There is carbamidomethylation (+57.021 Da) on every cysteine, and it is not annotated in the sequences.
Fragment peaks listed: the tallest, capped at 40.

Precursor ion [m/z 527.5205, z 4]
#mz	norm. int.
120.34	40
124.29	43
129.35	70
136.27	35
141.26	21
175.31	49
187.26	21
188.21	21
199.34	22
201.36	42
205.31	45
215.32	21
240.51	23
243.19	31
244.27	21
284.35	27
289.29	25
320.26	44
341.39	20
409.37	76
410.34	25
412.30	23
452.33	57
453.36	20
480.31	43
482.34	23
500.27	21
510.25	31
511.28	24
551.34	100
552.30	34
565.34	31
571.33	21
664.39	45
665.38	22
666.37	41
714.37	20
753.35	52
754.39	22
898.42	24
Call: GM(ox)DIGTAKPNAEELLAAPHR (99%)
Mods: oxidation on M2; Formula: C89H147N27O30S; Precursor mass error: +0.1 ppm; Explained intensity: 38%; Cleavages seen: 7 of 19
Ions assigned: {"175.31": "y1", "409.37": "y3", "480.31": "y4", "551.34": "y5", "664.39": "y6", "320.26": "b3", "898.42": "b18^2+", "187.26": "b2-18", "205.31": "b2 or y3^2+", "410.34": "y3 isotope", "552.30": "y5 isotope", "665.38": "y6 isotope"}

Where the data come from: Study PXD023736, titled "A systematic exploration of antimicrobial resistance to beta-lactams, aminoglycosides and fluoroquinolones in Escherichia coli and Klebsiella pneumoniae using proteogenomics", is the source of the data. The analysed material came from Escherichia coli. Overnight Mueller-Hinton II broth cultures pelleted; lysis in deoxycholate buffer with heat and sonication, reduction, alkylation, acetone precipitation, trypsin digestion; nano-LC C18 90-min gradient, Orbitrap Fusion Lumos DDA, HCD with ion trap MS/MS. Sample details: material: cell pellet; medium: Mueller-Hinton II broth; time: overnight culture. The sample was digested using trypsin. Setup: Orbitrap Fusion Lumos, HCD. Fragment tolerance: 0.5 m/z.